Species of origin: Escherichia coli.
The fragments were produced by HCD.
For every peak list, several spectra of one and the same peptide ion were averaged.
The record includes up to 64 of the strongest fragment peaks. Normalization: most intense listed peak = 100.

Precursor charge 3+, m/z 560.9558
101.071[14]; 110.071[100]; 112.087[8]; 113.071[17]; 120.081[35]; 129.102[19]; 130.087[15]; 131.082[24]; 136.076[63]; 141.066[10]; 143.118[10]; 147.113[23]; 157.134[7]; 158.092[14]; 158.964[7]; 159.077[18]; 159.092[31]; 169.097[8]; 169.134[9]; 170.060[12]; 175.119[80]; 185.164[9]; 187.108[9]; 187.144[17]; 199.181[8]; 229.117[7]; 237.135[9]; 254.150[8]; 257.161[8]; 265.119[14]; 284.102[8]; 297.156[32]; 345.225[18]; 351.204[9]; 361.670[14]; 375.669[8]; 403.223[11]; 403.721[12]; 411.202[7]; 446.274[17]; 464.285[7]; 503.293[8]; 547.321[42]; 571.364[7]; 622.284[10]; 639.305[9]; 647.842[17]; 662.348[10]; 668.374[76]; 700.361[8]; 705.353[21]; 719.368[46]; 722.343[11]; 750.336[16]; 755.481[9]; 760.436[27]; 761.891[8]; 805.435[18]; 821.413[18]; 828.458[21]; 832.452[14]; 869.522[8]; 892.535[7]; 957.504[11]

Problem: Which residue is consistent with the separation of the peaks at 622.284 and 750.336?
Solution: The gap is 128.052, which matches glutamine (Q), residue mass 128.059.

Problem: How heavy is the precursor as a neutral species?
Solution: With 1.00728 as the proton mass, (m/z − 1.00728) × 3 = 1679.846 Da.

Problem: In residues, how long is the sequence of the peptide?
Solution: 16 residues.

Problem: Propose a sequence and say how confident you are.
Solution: GTLDVNQVIGDTTAVR with a sodium ion in place of a proton (+21.982 Da) (unlocalised)
Certainty: 0.99

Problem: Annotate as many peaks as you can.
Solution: 101.071 is imm(Q); 112.087 is imm(R-NH3); 131.082 is a2; 141.066 is b2-H2O; 158.092 is y1-NH3; 159.077 is b2; 175.119 is y1; 254.150 is b3-H2O; 257.161 is y2-NH3; 345.225 is y3; 446.274 is y4; 547.321 is y5; 622.284 is b6; 662.348 is y6; 705.353 is y13++; 719.368 is y7; 722.343 is a7; 750.336 is b7; 761.891 is y14++; 832.452 is y8

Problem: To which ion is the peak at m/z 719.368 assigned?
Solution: Assignment for m/z 719.368: y7, i.e. the last 7 residues (GDTTAVR), charge 1+.

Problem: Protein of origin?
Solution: Catecholate siderophore receptor Fiu (fiu, P75780), residues 197 to 212.